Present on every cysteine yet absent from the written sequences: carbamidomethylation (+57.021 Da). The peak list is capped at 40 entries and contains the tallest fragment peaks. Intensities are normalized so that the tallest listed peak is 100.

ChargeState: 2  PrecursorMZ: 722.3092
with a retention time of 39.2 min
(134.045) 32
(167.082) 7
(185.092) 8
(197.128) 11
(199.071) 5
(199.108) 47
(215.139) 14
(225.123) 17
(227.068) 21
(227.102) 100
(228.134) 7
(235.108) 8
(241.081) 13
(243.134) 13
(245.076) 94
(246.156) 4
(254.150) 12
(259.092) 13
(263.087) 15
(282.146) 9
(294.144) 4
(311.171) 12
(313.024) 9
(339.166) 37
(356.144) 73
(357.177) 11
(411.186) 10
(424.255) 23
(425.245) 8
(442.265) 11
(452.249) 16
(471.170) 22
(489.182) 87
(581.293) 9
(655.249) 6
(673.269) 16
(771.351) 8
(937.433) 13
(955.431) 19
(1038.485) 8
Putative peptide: ELGGLEGDPSPEED
Probability correct: 0.90
Modified residues: none; Calculated monoisotopic mass: 1442.6049 Da; Error: -0.7 ppm; Bonds covered: 6 of 13; Source protein: Protein canopy homolog 3 (CNPY3, Q9BT09); Measured neutral mass: 1442.604 Da; Residues whose order the peaks leave open: E1-L2, L5-D8, P9-S10, P11-E12
Peak assignments:
227.102: int. PE
245.076: y2-H2O
489.182: y4
356.144: int. PEE
199.108: int. PE-CO
339.166: b4-H2O
134.045: y1
471.170: y4-H2O
955.431: b10
225.123: b2-H2O
673.269: y6
452.249: b5-H2O
263.087: y2
215.139: a2
259.092: int. EE
241.081: int. EE-H2O
937.433: b10-H2O
243.134: b2
357.177: b4
411.186: int. PSPE
282.146: b3-H2O
581.293: b6-H2O
771.351: b8
185.092: int. PS
228.134: int. LGG
167.082: int. PS-H2O
655.249: y6-H2O

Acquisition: The sample comes from Homo sapiens. Peptide fragmentation: HCD.